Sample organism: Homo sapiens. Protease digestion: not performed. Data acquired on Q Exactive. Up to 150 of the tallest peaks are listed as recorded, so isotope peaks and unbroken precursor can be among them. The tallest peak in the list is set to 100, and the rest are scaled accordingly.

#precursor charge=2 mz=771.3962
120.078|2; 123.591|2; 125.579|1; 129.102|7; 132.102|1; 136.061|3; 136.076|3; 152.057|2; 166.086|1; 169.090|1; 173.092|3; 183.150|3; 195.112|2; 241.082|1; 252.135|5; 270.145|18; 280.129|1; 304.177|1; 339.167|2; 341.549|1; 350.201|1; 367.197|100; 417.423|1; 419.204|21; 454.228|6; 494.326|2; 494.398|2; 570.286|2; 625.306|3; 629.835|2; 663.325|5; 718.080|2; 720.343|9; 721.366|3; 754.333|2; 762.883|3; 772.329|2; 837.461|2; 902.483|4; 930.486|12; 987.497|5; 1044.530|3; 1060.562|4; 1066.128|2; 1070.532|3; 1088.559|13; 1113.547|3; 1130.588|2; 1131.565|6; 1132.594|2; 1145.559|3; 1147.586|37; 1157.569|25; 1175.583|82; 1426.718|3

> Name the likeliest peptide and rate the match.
{"RFDPFGPIGTSPPGP": 0.99}

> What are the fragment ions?
367.197 is y4+, 1175.583 is b11+, 1147.586 is a11+, 1157.569 is b11-H2O+, 419.204 is b3+, 270.145 is y3+, 1088.559 is b10+, 930.486 is b8+, 720.343 is b6+, 454.228 is y5+, 663.325 is b5+, 987.497 is b9+, 252.135 is y3-H2O+, 902.483 is a8+, 1060.562 is a10+, 173.092 is y2+, 1070.532 is b10-H2O+, 1426.718 is b14+, 762.883 is parent-NH3++, 195.112 is int. PP, 339.167 is int. SPPG, 304.177 is b2+

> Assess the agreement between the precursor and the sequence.
That is an error of +6.8 ppm, since the calculated m/z is 771.3910.

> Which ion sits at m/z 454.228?
That's y5+ at m/z 454.228, in other words the last 5 residues (SPPGP), charge 1+.

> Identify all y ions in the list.
y2, y3, y4 and y5.

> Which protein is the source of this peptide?
Proteasome inhibitor PI31 subunit (PSMF1, Q92530), residues 242 to 256.